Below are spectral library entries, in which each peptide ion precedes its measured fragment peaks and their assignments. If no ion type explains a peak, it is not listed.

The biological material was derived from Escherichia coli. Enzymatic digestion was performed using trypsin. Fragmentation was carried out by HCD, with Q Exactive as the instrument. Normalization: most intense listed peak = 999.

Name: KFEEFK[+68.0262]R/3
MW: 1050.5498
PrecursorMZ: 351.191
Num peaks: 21
101.107 52 a(1)
102.055 221 immonium E
120.081 999 immonium F
129.112 18 immonium R
158.093 65 y(1)-NH3
175.119 510 y(1)
249.124 48 FE-CO internal
258.162 72 b(2)-H2O
259.144 79 b(2)-NH3
259.658 30 y(3)²⁺
276.170 119 b(2)
277.118 49 FE internal
354.213 103 y(2)-NH3
371.240 660 y(2)
387.204 109 b(3)-H2O
405.216 96 b(3)
406.163 29 FEE internal
516.245 35 b(4)-H2O
518.309 372 y(3)
534.255 46 b(4)
629.336 52 y(4)-H2O
Match confidence: firm, 99%

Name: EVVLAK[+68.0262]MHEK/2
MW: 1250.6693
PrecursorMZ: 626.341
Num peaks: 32
102.055 41 a(1)
110.072 118 immonium H
129.102 136 y(1)-H2O
130.087 46 y(1)-NH3
147.113 111 y(1)
157.134 123 LA-CO internal
185.130 43 LA internal
185.165 220 VL-CO internal
201.124 999 a(2)
211.108 178 b(2)-H2O
213.160 106 VL internal
229.118 827 b(2)
258.145 82 y(2)-H2O
267.109 126 HE internal
268.166 42 AK[+68.0262] internal
269.106 33 MH internal
276.156 107 y(2)
310.176 201 b(3)-H2O
328.187 287 b(3)
370.693 30 y(5)²⁺
381.249 40 LAK[+68.0262] internal
406.211 46 y(6)²⁺
413.215 361 y(3)
423.258 35 b(4)-H2O
462.754 100 y(7)²⁺
512.289 34 y(8)²⁺
536.264 44 AK[+68.0262]MH internal
544.256 277 y(4)
740.378 341 y(5)
811.413 940 y(6)
924.498 646 y(7)
1023.568 361 y(8)
Match confidence: firm, 99%

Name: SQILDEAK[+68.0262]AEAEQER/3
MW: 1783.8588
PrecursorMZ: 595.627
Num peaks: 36
102.055 162 immonium E
158.093 35 y(1)-NH3
173.092 124 EA-CO internal
175.119 292 y(1)
199.071 141 b(2)-NH3
199.181 106 IL-CO internal
201.087 168 EA internal
201.125 34 LD-CO internal
216.098 956 b(2)
227.175 34 IL internal
229.118 51 LD internal
240.171 47 AK[+68.0262]-CO internal
245.078 44 DE internal
268.165 107 AK[+68.0262] internal
304.161 56 y(2)
311.170 52 b(3)-H2O
316.114 124 DEA internal
329.182 346 b(3)
358.162 52 LDE internal
379.199 48 EAK[+68.0262]-H2O internal
397.208 50 EAK[+68.0262] internal
415.195 43 y(3)-NH3
429.198 45 LDEA internal
432.219 210 y(3)
442.266 48 b(4)
514.754 41 y(8)²⁺
557.291 47 b(5)
561.265 239 y(4)
632.301 631 y(5)
743.332 169 y(6)-H2O
757.371 150 b(7)
761.343 693 y(6)
814.376 35 y(7)-H2O
832.380 999 y(7)
1028.489 137 y(8)
1099.536 42 y(9)
Match confidence: firm, 99%